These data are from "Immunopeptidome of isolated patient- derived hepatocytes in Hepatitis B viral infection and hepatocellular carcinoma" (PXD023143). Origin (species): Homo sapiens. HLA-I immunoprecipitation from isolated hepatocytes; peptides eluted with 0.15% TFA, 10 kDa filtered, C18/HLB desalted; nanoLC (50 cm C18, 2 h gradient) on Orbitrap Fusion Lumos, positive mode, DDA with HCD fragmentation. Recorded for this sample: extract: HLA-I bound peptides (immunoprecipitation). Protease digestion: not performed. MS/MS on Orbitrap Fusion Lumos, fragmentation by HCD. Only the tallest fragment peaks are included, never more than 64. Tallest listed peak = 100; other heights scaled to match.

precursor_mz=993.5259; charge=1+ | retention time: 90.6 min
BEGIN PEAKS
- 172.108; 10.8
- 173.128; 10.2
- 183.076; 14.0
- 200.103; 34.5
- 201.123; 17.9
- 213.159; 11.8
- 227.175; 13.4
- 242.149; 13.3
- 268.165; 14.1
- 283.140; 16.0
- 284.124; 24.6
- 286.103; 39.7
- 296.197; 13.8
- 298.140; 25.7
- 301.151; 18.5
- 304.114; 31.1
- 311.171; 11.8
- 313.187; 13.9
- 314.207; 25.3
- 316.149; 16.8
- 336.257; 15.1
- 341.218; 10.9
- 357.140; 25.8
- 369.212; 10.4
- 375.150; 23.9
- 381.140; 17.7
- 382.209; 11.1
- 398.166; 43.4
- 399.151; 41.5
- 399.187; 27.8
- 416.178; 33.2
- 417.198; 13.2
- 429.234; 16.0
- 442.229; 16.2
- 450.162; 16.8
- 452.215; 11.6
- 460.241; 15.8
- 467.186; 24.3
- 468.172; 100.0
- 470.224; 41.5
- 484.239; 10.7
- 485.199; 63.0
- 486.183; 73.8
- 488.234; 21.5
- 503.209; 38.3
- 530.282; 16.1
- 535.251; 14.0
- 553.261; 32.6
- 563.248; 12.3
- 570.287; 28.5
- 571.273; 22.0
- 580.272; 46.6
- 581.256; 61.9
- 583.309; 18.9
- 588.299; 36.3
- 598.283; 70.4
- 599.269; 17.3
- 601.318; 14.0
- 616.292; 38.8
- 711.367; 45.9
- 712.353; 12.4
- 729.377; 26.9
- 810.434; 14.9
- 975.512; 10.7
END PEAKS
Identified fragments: b(2) at 200.103 | b(3) at 301.151 | b(4) at 416.178 | b(5) at 503.209 | b(6) at 616.292 | b(7) at 729.377 | b(4)-H2O at 398.166 | b(4)-NH3 at 399.151 | b(5)-H2O at 485.199 | b(5)-NH3 at 486.183 | b(6)-H2O at 598.283 | b(6)-NH3 at 599.269 | b(7)-H2O at 711.367 | b(7)-NH3 at 712.353 | b(8)-H2O at 810.434 | a(2) at 172.108 | a(6) at 588.299 | p-H2O at 975.512 | int. TDS-H2O at 286.103 | int. SIL-H2O at 296.197 | int. DSI-H2O at 298.140 | int. TDS at 304.114 | int. SIL at 314.207 | int. DSI at 316.149 | int. ATDS at 375.150 | int. TDSI at 417.198 | int. DSIL at 429.234
Best hit: QATDSILVF (confident, 99%)
Mods: none | Share of listed intensity explained: 51% | Bond coverage: 6 of 8 | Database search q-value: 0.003 | Protein's organism: Homo sapiens | Residues the ladder does not order: Q1-A2, V8-F9